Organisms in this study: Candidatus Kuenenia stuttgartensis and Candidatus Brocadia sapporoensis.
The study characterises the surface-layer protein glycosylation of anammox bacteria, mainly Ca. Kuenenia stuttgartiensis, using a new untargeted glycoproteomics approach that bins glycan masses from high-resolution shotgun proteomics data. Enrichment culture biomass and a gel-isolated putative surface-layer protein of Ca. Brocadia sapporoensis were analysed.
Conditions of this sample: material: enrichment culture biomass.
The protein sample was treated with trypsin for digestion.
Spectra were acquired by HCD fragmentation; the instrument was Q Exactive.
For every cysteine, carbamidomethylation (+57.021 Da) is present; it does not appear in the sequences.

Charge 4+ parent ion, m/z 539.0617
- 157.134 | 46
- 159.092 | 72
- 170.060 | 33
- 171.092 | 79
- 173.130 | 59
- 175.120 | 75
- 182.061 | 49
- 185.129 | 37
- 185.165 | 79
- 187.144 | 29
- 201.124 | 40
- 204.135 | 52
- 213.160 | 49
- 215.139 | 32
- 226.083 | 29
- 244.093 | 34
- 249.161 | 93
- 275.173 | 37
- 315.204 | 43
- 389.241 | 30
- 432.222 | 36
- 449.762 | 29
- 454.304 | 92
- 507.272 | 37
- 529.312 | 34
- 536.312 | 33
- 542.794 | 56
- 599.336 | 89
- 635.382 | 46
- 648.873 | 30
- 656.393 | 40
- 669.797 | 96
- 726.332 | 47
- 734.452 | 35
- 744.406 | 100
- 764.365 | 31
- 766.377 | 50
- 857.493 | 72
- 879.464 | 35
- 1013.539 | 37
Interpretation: KGPVFTNIVLADEINRAPAK
Conf.: 90%
Modifications: none | Theoretical neutral mass: 2152.2004 Da | Precursor mass error: +8.0 ppm | Backbone bonds with an ion: 9 of 19 | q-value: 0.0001 | Species: Kuenenia stuttgartiensis
Matched peaks: 315.204 y3 | 656.393 y6 | 449.762 y8^2+ | 1013.539 y9 | 507.272 y9^2+ | 542.794 y10^2+ | 599.336 y11^2+ | 648.873 y12^2+ | 529.312 b5 | 744.406 b7 | 857.493 b8 | 201.124 y2-NH3